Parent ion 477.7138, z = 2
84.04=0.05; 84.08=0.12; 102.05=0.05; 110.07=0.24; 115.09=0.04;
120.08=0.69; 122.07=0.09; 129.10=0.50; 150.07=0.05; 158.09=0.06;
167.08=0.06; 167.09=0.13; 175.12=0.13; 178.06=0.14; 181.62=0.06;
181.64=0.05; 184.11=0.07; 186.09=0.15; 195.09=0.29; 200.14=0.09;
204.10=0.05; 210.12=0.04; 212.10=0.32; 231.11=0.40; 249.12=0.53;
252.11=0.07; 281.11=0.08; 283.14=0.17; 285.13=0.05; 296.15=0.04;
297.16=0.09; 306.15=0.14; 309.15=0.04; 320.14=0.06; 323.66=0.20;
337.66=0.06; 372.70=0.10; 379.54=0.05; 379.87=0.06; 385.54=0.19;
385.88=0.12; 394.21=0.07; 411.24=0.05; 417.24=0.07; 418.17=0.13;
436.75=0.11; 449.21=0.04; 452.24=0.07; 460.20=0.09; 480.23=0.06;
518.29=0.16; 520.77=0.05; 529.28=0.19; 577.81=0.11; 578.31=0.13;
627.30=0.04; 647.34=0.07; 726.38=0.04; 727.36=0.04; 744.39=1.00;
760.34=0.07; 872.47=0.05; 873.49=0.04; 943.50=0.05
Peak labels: Imm-H (110.07), Imm-F (120.08), a2 (167.09), b2 (195.09), b3 (252.11), y2 (281.11), b6++ (337.66), y3 (418.17), y7++ (449.21), int. HGVW (480.23), y6 (760.34)
Peptide: GHGVWHFD
Match probability: 45%
Other contenders: none close

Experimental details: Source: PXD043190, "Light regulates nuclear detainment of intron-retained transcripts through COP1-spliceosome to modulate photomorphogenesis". Sample source (organism): Arabidopsis thaliana. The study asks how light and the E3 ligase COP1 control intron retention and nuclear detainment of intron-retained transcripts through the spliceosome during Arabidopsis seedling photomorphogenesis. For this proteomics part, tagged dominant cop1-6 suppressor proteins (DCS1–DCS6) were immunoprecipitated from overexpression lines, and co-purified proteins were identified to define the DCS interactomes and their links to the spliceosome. Experimental condition: genotype: DCS1 overexpression (YFP tag); treatment: immunoprecipitation bait DCS1 (YFP tag). The enzyme used for digestion was trypsin. Precursors were fragmented using HCD; instrument: Orbitrap Fusion.